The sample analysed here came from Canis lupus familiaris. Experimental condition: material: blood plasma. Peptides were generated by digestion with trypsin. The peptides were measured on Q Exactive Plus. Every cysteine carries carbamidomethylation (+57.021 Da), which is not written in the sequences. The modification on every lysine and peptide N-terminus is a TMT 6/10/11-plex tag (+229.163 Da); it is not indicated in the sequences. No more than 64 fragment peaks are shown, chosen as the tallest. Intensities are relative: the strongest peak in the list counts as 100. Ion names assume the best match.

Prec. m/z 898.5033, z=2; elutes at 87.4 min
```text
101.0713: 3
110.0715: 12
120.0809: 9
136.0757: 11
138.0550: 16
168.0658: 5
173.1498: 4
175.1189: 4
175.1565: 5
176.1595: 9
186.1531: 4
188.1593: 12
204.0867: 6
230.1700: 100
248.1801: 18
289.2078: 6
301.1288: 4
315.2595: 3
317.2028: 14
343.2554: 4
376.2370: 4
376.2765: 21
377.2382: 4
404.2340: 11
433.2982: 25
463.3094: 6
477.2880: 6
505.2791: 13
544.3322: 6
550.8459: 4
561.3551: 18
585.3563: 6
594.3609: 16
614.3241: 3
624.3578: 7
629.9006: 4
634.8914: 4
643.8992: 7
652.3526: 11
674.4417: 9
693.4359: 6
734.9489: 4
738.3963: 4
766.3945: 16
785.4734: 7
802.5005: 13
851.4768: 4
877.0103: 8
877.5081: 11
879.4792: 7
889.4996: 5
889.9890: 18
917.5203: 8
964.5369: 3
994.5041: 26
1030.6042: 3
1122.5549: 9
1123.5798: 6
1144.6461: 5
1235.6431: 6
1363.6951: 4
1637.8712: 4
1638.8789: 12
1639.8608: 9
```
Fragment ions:
| m/z | ion |
|---|---|
| 376.2765 | y1 |
| 433.2982 | y2 |
| 561.3551 | y3 |
| 674.4417 | y4 |
| 802.5005 | y5 |
| 917.5203 | y6 |
| 1030.6042 | y7 |
| 1144.6461 | y8 |
| 317.2028 | b1 |
| 404.2340 | b2 |
| 505.2791 | b3 |
| 652.3526 | b4 |
| 766.3945 | b5 |
| 879.4792 | b6 |
| 994.5041 | b7 |
| 1122.5549 | b8 |
| 1235.6431 | b9 |
| 1363.6951 | b10 |
| 544.3322 | y3-NH3 |
| 785.4734 | y5-NH3 |
| 289.2078 | a1 |
| 376.2370 | a2 |
| 477.2880 | a3 |
| 624.3578 | a4 |
| 738.3963 | a5 |
| 851.4768 | a6 |
| 889.4996 | p-H2O++ |
| 889.9890 | p-NH3++ |
| 101.0713 | Q immonium |
| 120.0809 | F immonium |
| 230.1700 | intact tag |
Potential peptides:
1. SSTFNLN[+0.9840]QLQGK | high, 99%
Modifications: deamidation on N7; Formula: C73[13C]8H132N18[15N]2O25; Explained intensity: 63%; Cleavages seen: 11 of 11; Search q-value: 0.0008; Residues whose order the peaks leave open: none